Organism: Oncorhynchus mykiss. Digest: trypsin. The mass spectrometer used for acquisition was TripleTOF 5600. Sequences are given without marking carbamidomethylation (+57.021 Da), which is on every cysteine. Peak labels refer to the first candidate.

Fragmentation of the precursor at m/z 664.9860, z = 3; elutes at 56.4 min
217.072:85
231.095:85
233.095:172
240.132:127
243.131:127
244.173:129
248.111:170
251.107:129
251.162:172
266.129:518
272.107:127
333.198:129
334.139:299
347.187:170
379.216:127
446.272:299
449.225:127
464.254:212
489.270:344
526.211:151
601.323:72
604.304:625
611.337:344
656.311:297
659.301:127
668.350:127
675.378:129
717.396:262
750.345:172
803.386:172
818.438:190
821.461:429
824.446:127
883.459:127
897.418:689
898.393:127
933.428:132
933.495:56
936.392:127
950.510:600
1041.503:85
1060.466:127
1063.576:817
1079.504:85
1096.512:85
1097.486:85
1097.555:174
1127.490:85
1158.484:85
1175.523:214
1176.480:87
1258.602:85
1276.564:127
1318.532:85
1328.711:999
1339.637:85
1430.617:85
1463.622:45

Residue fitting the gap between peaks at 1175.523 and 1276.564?
Observed difference: 101.041. Matching residue: threonine (T). Residue mass: 101.048.

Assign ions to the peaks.
y5	489.270
y6 +D	604.304
y7 +I	717.396
y8 +T	818.438
y10 +YD	1096.512
b4	464.254
b5 +F	611.337
b6 +G	668.350
b8 +ND	897.418
b9 +Y	1060.466
b10 +D	1175.523
b11 +T	1276.564
y10-NH3	1079.504
b3-H2O	347.187
b10-NH3	1158.484
parent-NH3^3	659.301

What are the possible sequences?
1. HLNVFGNDYDTIDGTGVR - 0.99

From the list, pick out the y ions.
y5, y6, y7, y8 and y10.

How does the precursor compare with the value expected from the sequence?
Calculation gives m/z 664.9852, hence an error of +1.2 ppm.

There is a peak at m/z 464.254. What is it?
The peak at m/z 464.254 comes from b4, that is, the first 4 residues (HLNV), charge 1+.

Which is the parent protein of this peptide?
UDP-glucose 4-epimerase (LOC110505424, A0A8C7UE30), residues 223 to 240 (shared; other genes: 4).